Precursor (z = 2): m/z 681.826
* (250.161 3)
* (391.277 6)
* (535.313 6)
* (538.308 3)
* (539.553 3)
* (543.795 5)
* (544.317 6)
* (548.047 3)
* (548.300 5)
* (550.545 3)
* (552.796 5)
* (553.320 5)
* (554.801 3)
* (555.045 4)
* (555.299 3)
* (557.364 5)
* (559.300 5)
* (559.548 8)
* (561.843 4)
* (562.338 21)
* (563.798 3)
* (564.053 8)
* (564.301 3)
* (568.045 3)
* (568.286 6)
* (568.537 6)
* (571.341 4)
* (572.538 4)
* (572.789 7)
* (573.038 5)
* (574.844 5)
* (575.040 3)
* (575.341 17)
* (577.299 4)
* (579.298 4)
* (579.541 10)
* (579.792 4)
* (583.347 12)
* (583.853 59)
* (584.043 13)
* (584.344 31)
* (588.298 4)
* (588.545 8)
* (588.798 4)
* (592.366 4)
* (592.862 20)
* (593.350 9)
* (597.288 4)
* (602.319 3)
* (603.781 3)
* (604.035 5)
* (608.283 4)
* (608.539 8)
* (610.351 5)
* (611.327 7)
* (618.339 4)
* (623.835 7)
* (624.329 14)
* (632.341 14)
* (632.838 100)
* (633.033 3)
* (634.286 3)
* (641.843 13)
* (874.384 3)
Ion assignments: y_3 +PLR[Label:13C(6)] 391.28, b_2 +SR[Label:13C(6)] 250.16, b_5-H3PO4 610.35, b_7-H3PO4 874.38, parent-H3PO4 2+ 632.84
Proposed sequence: SR[Label:13C(6)]ER[Label:13C(6)]S[Phospho]PS[Phospho]PLR[Label:13C(6)] (prob. 40%)

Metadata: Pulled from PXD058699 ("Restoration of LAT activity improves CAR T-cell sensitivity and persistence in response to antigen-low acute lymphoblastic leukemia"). The sample derives from Homo sapiens. Experimental condition: strain: Jurkat (CD22BBz CAR clone) co-incubated with NALM6; material: cells; time: 15 min co-incubation; extract: phosphopeptides (TiO2 and Fe-NTA enrichment); fraction: high pH fraction 11. Digestion was done with trypsin. Data were collected with HCD fragmentation on Q Exactive HF-X.